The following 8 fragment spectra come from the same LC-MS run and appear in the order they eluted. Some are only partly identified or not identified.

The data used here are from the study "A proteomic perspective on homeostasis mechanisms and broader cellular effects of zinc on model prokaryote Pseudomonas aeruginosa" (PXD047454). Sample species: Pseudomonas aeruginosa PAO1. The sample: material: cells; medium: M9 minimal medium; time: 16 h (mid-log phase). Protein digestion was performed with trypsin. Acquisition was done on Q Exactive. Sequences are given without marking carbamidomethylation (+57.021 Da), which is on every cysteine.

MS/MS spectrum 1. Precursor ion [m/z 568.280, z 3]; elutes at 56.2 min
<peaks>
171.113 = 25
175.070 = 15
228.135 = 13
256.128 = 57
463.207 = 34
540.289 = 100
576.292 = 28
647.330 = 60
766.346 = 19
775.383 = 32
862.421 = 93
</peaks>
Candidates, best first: unassigned
Seems to contain ions of: SSVSQALCQR/2 at m/z 568.28, with b2 175.070, y3 463.207, y4 576.292, y5 647.330, y6 775.383, y7 862.421

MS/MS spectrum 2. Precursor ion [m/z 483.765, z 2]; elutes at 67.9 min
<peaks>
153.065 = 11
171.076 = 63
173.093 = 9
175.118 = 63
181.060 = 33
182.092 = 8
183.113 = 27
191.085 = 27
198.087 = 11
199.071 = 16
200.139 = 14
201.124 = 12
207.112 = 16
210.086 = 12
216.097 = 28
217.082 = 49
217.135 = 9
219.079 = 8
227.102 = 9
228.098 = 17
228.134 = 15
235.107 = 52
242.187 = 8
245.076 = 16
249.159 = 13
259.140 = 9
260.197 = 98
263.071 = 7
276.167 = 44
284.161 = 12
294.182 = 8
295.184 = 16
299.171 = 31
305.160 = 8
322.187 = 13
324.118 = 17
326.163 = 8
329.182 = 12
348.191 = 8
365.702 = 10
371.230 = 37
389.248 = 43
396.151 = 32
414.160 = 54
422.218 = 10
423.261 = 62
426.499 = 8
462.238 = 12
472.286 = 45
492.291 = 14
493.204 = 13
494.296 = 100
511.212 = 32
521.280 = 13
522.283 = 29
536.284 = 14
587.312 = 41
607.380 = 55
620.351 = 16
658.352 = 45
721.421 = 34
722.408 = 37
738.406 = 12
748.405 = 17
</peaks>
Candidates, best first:
  GSTNIAYLK: 0.90
Chemical formula: C43H71N11O14
Intensity explained: 26%
Bond coverage: 5 of 8
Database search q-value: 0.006
Species: Pseudomonas aeruginosa
Order not shown by the fragments: G1-T3, L8-K9
What each peak is:
260.197  y2
423.261  y3
494.296  y4
607.380  y5
721.421  y6
242.187  y2-H2O
228.098  b3-H2O
299.171  int NIA
329.182  int TNI
348.191  int IAY

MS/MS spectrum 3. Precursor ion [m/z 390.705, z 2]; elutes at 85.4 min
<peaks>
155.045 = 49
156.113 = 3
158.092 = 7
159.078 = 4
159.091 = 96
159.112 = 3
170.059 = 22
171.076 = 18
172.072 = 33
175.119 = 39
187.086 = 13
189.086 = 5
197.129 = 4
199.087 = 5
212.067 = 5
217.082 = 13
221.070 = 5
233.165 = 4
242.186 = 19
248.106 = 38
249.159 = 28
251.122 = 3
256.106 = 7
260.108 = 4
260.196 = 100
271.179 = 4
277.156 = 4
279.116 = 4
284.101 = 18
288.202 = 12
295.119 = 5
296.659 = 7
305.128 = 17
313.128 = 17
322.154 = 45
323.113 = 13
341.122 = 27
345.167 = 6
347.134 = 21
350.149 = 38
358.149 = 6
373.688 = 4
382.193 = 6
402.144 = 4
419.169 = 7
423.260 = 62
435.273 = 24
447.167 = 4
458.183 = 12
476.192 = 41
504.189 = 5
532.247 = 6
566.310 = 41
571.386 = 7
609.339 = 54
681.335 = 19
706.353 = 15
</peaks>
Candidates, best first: not identified

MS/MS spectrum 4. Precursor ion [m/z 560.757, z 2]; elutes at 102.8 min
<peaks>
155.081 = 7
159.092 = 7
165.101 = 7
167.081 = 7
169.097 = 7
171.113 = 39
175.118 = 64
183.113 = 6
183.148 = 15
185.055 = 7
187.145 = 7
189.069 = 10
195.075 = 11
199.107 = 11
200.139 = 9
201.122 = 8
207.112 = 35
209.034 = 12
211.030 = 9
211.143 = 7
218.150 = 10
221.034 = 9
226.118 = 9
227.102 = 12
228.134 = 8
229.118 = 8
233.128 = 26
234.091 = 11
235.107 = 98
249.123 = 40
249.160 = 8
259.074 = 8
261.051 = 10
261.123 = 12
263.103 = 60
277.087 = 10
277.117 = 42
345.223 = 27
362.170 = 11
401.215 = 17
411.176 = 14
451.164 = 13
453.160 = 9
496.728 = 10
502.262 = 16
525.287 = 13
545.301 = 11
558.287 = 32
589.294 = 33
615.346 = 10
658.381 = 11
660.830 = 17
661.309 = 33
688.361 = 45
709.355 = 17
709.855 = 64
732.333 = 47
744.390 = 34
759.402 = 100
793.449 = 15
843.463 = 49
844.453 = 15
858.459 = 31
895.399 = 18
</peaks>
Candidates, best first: no peptide assigned

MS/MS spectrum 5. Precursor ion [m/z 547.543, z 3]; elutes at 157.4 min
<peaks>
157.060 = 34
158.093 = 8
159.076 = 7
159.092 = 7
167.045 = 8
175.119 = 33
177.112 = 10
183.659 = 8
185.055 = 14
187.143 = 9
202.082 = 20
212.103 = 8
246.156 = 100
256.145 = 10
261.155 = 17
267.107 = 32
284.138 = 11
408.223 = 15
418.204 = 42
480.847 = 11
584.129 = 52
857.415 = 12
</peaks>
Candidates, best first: unidentified

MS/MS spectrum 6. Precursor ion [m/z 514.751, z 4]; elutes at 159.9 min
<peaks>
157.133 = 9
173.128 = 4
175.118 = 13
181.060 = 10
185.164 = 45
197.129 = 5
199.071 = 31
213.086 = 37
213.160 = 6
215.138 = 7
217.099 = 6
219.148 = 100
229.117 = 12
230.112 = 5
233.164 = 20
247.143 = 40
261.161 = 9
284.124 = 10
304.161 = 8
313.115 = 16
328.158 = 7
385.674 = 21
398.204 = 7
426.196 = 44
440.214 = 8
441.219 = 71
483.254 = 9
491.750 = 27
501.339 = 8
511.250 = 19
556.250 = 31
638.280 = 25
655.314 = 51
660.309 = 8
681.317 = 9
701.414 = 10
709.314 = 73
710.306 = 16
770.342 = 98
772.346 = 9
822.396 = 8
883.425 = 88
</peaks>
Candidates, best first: no confident match

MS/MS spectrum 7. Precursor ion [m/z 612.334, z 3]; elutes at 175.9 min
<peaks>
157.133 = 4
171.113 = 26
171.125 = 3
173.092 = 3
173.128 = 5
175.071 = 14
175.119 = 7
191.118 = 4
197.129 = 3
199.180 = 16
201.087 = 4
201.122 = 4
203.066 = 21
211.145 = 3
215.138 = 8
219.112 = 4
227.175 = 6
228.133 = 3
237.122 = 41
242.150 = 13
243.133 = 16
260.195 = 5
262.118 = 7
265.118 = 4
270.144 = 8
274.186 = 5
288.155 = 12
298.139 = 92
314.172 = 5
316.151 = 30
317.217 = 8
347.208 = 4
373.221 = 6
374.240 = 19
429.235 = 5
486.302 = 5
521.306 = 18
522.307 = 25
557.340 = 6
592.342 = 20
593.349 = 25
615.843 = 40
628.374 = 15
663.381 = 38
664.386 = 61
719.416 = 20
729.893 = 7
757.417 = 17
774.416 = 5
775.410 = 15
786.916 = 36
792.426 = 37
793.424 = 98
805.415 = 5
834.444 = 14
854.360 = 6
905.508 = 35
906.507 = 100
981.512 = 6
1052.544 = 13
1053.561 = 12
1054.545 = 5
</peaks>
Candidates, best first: none found
Seems to contain ions of: DSILEAAFGGIK/2 at m/z 610.83, with b2 203.066, y2 260.195, b3 316.151, y3 317.217, y4 374.240, b4 429.235, y5 521.306, y6 592.342, y7 663.381, y8 792.426, y9 905.508

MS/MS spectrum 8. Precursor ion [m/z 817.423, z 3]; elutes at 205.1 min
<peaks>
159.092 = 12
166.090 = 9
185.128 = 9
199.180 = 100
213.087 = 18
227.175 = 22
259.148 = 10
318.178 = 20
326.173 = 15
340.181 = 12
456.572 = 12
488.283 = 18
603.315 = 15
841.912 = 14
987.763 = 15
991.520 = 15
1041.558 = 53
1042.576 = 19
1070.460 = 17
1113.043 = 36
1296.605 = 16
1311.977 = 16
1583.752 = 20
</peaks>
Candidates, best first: not identified